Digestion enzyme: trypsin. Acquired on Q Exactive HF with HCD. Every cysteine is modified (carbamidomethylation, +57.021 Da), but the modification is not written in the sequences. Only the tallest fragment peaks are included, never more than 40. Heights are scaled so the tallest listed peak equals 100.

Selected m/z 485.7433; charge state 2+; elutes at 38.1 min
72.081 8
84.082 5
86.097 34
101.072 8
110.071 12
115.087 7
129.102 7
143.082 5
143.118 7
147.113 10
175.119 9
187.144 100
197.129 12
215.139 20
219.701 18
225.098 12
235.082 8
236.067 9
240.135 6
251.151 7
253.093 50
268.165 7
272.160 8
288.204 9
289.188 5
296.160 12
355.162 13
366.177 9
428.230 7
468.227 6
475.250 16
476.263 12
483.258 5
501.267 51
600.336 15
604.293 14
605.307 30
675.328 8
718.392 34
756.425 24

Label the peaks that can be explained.
y1 at 147.11 | y3 at 289.19 | y5 at 475.25 | y6 at 604.29 | y7 at 675.33 | b3 at 296.16 | y1-H2O at 129.10 | y3-NH3 at 272.16 | a2 at 197.13 | a3 at 268.17 | Imm-K-NH3 at 84.08 | Imm-L/I at 86.10 | Imm-Q at 101.07

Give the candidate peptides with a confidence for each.
(-17.03)-QLAAEGEAAK (confidence 90%)

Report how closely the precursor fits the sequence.
theoretical_mz=485.7456; error=-4.8 ppm.

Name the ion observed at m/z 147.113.
The signal at m/z 147.113 corresponds to y1, namely the last residue (K), charge 1+.

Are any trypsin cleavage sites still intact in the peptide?
The peptide contains none.